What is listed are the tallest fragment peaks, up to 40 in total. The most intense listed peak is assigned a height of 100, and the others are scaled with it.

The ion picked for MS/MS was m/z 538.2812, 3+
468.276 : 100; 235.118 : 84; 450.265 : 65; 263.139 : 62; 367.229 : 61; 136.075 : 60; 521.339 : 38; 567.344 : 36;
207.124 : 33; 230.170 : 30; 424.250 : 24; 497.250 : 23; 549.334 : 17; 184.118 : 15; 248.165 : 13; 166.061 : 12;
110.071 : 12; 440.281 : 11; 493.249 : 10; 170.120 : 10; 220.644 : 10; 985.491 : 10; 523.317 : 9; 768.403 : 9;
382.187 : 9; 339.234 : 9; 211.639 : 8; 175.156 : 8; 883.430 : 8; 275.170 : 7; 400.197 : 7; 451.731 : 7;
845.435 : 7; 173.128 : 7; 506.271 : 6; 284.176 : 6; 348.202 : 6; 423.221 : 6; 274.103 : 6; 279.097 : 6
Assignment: [TMT6plex]-HTVYDGTLPHPF
Reliability: very strong
Lower-ranked matches: -
Modified residues: a TMT 6/10/11-plex tag on the N-terminus | Mass error: -1.9 ppm | Source protein: Low-density lipoprotein receptor-related protein 2 (Lrp2, A2ARV4) | Location: 3402-3413 | Taxon: Mus musculus | Measured neutral mass: 1611.822 Da | Specificity: one end was not made by the enzyme | Order taken from the database: T7-L8, P11-F12
Annotated peaks: {"Imm-H": 110.071, "Imm-Y": 136.075, "b1²⁺": 184.118, "internal-PH-CO": 207.124, "intact tag": 230.170, "internal-PH": 235.118, "y2": 263.139, "internal-DGT": 274.103, "b3-H2O²⁺": 275.170, "internal-YD": 279.097, "b3²⁺": 284.176, "a1": 339.234, "internal-LPH": 348.202, "b1": 367.229, "y3-H2O": 382.187, "y3": 400.197, "b5²⁺": 423.221, "a2": 440.281, "b2-H2O": 450.265, "b6²⁺": 451.731, "b2": 468.276, "b7-H2O²⁺": 493.249, "y4": 497.250, "b3-H2O": 549.334, "b3": 567.344, "y7": 768.403, "b5": 845.435, "y8": 883.430, "b7-H2O": 985.491}

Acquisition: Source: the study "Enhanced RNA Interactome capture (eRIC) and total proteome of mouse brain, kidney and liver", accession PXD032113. The origin of the sample is Mus musculus. Recorded for this sample: strain: C57BL/6J; genotype: wild type. The protease used was trypsin. Instrument used: Orbitrap Fusion Lumos.